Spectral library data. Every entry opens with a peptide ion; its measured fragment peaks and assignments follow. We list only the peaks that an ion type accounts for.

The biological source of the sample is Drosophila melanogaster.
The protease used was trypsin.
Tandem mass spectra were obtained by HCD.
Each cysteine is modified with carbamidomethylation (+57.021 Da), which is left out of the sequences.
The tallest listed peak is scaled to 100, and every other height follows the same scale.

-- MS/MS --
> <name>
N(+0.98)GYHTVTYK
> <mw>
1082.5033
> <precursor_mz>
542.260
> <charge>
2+
       mz      Int. assignment
  136.076       100 immonium Y
  129.103        78    y1-H2O
  110.072        69 immonium H
  147.113        56        y1
  130.087        43    y1-NH3
  611.345        29        y5
  748.402        27        y6
  374.704        21      y6++
  310.178        21        y2
  756.333        19    b7-H2O
  774.339        13        b7
  473.179        12        b4
  673.295        12        b6
  655.290        12    b6-H2O
  574.228        11        b5
  445.186        10        a4
  510.295         9        y4
  279.105         9  b5-NH3++
  365.700         8  y6-H2O++
  556.215         7    b5-H2O
  411.225         6        y3
Confidence: very high, 98%

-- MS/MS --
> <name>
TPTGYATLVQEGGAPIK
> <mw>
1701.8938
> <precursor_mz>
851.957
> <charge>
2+
       mz      Int. assignment
 1183.672       100       y12
  898.505        75        y9
 1112.635        72       y11
  357.251        67        y3
  171.114        60        a2
  136.076        54 immonium Y
  199.109        50        b2
 1011.586        43       y10
  129.103        43    y1-H2O
  799.429        38        y8
  147.113        34        y1
  357.179        32        b4
 1403.746        31       y14
  492.247        30        a5
  542.332        29        y6
  591.280        26        b6
  339.166        25    b4-H2O
  671.376        23        y7
  573.267        23    b6-H2O
  502.230        21    b5-H2O
  673.864        21     y13++
  490.229        21 int(PTGYA)
  419.193        20 int(PTGY)
  782.414        18    y8-NH3
  211.145        17   int(PI)
 1346.734        15       y13
 1504.799        15       y15
  805.410        13        b8
  520.241        13        b5
  282.146        13    b3-H2O
  256.130        12  int(PTG)
  159.076        12   int(TG)
  183.150        12 int(PI-CO)
  228.135        12   int(VQ)
  238.120        12 int(PTG-H2O)
Confidence: very high, 99%

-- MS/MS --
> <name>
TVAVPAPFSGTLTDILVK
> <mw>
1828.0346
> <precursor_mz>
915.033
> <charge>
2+
       mz      Int. assignment
  272.161       100        b3
  201.124        59        b2
 1458.828        43       y14
  173.129        25        a2
 1290.735        20       y12
  120.081        18 immonium F
  215.140        15   int(TL)
  129.103        14    y1-H2O
  371.231        11        b4
 1046.616        11       y10
  143.119        10 int(VA-CO)
  343.234         9        a4
  169.098         9   int(PA)
  645.871         8     y12++
  217.134         7 int(PF-CO)
  688.425         7        y6
  141.103         6 int(PA-CO)
  147.113         6        y1
  472.351         6        y4
  245.129         6   int(PF)
  227.176         5   int(IL)
  229.119         5   int(DI)
  171.114         5   int(VA)
  197.129         4   int(VP)
  332.162         4  int(PFS)
  729.918         4     y14++
  959.582         4        y9
  169.134         3 int(VP-CO)
  353.219         3    b4-H2O
  254.150         3    b3-H2O
Confidence: very high, 99%

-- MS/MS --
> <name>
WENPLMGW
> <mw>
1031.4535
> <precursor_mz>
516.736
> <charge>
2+
       mz      Int. assignment
  205.098       100        y1
  262.120        99        y2
  159.092        87 immonium W
  244.109        30    y2-H2O
  430.173        22        b3
  104.054        22 immonium M
  325.188        18  int(NPL)
  527.229        17        b4
  187.087        13    y1-H2O
  316.130        11        b2
  413.147        11    b3-NH3
  342.185        10  int(PLM)
Confidence: very high, 99%

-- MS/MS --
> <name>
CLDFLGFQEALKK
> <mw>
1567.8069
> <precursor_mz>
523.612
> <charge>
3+
       mz      Int. assignment
  120.082       100 immonium F
  246.129        40        a2
  129.103        31    y1-H2O
  389.151        18        b3
  920.527        17        y8
  133.044        16        a1
  147.114        14        y1
  101.072        14 immonium Q
  274.123        11        b2
  459.331        10        y4
  699.405         9    y6-NH3
  716.434         9        y6
  588.379         8        y5
  130.087         7    y1-NH3
  388.295         7        y3
  102.056         6 immonium E
Confidence: very high, 99%